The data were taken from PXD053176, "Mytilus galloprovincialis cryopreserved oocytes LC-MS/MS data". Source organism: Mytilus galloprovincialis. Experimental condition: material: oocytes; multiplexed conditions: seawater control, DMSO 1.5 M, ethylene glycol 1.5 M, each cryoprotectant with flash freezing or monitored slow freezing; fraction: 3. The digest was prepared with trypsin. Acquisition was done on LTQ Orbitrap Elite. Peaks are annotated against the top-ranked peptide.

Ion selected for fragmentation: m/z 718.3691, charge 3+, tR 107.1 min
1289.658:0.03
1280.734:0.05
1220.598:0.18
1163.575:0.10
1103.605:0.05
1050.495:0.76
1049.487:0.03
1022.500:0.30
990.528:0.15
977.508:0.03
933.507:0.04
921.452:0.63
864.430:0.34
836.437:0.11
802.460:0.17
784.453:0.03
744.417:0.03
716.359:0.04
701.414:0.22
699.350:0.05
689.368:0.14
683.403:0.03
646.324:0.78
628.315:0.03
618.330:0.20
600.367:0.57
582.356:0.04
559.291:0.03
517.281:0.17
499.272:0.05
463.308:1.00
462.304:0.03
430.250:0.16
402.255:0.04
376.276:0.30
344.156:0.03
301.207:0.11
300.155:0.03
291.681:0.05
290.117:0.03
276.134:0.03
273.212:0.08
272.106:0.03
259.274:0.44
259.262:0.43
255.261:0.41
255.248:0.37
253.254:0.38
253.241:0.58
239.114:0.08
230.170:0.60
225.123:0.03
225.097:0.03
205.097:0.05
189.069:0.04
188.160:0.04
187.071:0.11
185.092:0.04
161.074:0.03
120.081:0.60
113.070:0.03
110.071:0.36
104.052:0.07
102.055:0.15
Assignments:
376.276 y1
463.308 y2
600.367 y3
701.414 y4
802.460 y5
933.507 y6
990.528 y7
1103.605 y8
301.207 b1
430.250 b2
517.281 b3
646.324 b4
864.430 b6
921.452 b7
1050.495 b8
1163.575 b9
1220.598 b10
582.356 y3-H2O
291.681 y3-H2O++
683.403 y4-H2O
784.453 y5-H2O
499.272 b3-H2O
628.315 b4-H2O
699.350 b5-H2O
273.212 a1
402.255 a2
618.330 a4
836.437 a6
1022.500 a8
161.074 internal GM-CO
187.071 internal GE
189.069 internal GM
205.097 internal FG
225.097 internal HS
239.114 internal TH
272.106 internal GMT-H2O
276.134 internal AFG
290.117 internal GMT
300.155 internal GEL
102.055 immonium E
104.052 immonium M
110.071 immonium H
120.081 immonium F
230.170 cleaved tag
Peptide matches:
- [TMT6plex]-AESEAFGELGMTTHSK[TMT6plex] [high]
Mass error: -1.0 ppm
Share of listed intensity explained: 74%
Bonds covered: 14 of 15
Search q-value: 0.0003
Precursor neutral mass: 2152.085 Da
Residues the ladder does not order: A5-F6